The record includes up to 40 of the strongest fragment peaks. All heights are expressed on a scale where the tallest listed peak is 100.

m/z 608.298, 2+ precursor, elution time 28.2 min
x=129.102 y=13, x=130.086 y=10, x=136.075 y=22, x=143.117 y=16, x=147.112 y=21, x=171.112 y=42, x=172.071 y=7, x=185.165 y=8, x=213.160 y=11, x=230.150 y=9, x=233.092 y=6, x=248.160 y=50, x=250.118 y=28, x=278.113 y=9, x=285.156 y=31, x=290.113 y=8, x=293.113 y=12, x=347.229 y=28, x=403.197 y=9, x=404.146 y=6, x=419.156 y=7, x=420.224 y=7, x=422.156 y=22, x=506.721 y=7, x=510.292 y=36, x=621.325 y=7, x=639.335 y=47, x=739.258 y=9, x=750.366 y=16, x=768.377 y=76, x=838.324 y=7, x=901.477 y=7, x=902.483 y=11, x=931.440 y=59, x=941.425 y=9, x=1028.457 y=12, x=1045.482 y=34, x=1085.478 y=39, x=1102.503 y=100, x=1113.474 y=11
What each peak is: 147.112: y1 | 248.160: y2 | 347.229: y3 | 510.292: y4 | 639.335: y5 | 768.377: y6 | 931.440: y7 | 1045.482: y8 | 1102.503: y9 | 171.112: b2 | 285.156: b3 | 129.102: y1-H2O | 130.086: y1-NH3 | 230.150: y2-H2O | 621.325: y5-H2O | 750.366: y6-H2O | 1028.457: y8-NH3 | 1085.478: y9-NH3 | 143.117: a2 | 172.071: internal GN | 250.118: internal NY-CO | 278.113: internal NY | 293.113: internal YE | 404.146: internal YEE-H2O | 422.156: internal YEE | 136.075: imm. Y
Best match: LGNYEEYVTK
Assignment confidence: near certain
Modified residues: none
Formula: C55H82N12O19
Intensity explained: 86%
Bond coverage: 9 of 9
Species: Flavobacterium johnsoniae
Order not fixed by the main ion series: none

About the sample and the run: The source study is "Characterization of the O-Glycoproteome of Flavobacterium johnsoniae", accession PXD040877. Source species: Flavobacterium johnsoniae UW101. Sample conditions: strain: UW101; extract: SDS-PAGE gel bands, trypsin digest. Protease used: trypsin. Instrument for these spectra: Orbitrap Fusion Lumos.